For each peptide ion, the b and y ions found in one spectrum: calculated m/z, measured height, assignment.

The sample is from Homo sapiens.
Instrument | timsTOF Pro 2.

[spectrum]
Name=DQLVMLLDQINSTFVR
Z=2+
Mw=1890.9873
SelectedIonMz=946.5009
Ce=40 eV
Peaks
244.093  581 = b2
357.177  675 = b3
421.256  1000 = y3
456.245  525 = b4
522.303  294 = y4
587.286  706 = b5
609.336  438 = y5
700.370  219 = b6
723.378  319 = y6
813.454  519 = b7
836.462  256 = y7
964.521  181 = y8
1056.539  137 = b9
1079.548  325 = y9
1169.623  325 = b10
1192.632  325 = y10
1305.716  300 = y11
1370.698  356 = b12
1436.757  319 = y12

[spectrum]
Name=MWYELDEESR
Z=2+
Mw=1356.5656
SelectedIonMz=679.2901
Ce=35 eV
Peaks
318.127  537 = b2
391.194  497 = y3
481.190  322 = b3
520.236  631 = y4
635.263  537 = y5
723.317  423 = b5
748.347  645 = y6
877.390  1000 = y7
1040.453  819 = y8
1226.532  168 = y9

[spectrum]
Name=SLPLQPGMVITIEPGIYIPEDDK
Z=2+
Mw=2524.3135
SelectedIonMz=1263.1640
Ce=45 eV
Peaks
539.319  812 = b5
603.262  1000 = y5
716.346  448 = y6
824.433  344 = b8
879.409  188 = y7
923.502  490 = b9
1036.586  448 = b10
1049.515  1000 = y9
1146.568  677 = y10
1275.610  490 = y11
1379.760  104 = b13
1388.694  354 = y12
1489.742  208 = y13